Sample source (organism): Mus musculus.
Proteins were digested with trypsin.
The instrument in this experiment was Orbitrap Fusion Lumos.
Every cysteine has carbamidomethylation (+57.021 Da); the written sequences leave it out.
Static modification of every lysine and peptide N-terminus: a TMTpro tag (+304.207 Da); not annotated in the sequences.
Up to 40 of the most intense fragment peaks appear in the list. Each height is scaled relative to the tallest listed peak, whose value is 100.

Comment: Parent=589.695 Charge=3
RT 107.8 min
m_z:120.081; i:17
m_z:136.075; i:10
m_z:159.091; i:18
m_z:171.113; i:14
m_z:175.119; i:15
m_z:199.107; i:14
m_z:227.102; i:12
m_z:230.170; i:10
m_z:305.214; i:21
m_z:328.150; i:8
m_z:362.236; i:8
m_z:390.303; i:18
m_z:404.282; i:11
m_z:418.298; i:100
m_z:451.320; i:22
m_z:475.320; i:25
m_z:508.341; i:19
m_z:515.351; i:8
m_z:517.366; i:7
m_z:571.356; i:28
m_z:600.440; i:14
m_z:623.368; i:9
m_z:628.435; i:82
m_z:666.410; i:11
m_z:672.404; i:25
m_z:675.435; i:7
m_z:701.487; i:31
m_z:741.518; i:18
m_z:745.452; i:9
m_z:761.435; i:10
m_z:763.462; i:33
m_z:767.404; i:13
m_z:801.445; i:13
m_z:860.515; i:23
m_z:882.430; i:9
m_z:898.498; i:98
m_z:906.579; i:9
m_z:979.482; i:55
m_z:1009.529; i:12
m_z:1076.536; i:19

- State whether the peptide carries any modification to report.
  Modifications to report: none.

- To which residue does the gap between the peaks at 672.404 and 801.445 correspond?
  Peak-to-peak difference 129.041; matches glutamate (E), residue mass 129.043.

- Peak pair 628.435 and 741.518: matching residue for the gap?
  Delta = 113.083; match: leucine or isoleucine (L/I) (residue mass 113.084).

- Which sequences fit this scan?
  LPLLQPETPVSLR
Estimated confidence: 0.99
Other contenders: none in contention

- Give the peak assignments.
  y1 (175.119), y5 (571.356), y6 (672.404), y7 (801.445), y8 (898.498), b1 (418.298), b2 (515.351), b3 (628.435), b4 (741.518), y9-NH3 (1009.529), a1 (390.303), a3 (600.440), int. TP-CO (171.113), int. TP (199.107), int. PE (227.102), int. PET (328.150), intact tag (305.214)
Another precursor seems to contribute: GILLFGPPGTGK, 3+, precursor 589.03. Ions: y1 (451.320), b2 (475.320), y2 (508.341), y4 (666.410), b4 (701.487), y5 (763.462), y6 (860.515)